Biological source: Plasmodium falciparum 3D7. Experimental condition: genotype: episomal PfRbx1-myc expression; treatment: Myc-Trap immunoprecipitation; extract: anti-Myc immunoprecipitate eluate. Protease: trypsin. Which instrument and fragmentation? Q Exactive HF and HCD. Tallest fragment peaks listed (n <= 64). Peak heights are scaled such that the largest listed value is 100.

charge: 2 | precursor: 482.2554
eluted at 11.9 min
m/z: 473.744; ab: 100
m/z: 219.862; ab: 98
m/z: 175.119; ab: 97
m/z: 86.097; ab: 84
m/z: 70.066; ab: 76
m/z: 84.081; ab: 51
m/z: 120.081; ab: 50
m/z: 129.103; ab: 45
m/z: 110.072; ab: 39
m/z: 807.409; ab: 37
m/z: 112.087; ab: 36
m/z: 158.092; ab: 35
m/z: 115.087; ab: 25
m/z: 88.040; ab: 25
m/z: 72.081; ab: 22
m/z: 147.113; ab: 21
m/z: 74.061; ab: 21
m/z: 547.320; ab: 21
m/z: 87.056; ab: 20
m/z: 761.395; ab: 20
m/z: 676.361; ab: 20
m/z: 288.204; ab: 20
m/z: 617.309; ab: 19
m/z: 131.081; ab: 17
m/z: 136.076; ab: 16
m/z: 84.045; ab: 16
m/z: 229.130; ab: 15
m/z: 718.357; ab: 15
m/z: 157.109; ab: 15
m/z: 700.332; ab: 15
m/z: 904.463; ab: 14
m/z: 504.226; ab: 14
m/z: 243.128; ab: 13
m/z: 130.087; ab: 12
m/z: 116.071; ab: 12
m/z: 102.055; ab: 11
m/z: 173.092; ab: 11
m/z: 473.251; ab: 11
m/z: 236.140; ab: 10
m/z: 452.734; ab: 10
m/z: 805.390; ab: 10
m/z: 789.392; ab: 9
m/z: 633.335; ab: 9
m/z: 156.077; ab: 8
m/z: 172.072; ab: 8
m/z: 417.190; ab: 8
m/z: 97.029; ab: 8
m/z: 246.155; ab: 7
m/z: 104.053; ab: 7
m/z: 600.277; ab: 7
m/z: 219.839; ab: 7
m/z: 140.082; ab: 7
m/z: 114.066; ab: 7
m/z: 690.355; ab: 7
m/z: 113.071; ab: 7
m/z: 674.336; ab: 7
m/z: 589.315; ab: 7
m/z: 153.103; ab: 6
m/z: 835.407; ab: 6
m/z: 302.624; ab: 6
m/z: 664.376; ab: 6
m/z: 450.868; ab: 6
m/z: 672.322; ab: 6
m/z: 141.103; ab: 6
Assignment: RMESLTAR (high)
Mods: none
Monoisotopic mass: 962.4967 Da
Precursor error: -0.5 ppm
Backbone bonds with an ion: 7 of 7
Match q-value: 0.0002
Source protein: AP2 domain transcription factor AP2-I (PF3D7_1007700, Q8IJW6)
Neutral mass: 962.496 Da
Stretches of unproven order: none
Labelled peaks:
mz,ion
74.061,imm. T
84.045,imm. E-H2O
86.097,imm. L/I
102.055,imm. E
104.053,imm. M
112.087,imm. R-NH3
157.109,y1-H2O
158.092,y1-NH3
175.119,y1
229.130,y2-NH3
246.155,y2
417.190,b3
473.251,p-H2O^2+
473.744,p-NH3^2+
504.226,b4
547.320,y5
589.315,a5
600.277,b5-NH3
617.309,b5
676.361,y6
690.355,a6
718.357,b6
761.395,a7
789.392,b7
807.409,y7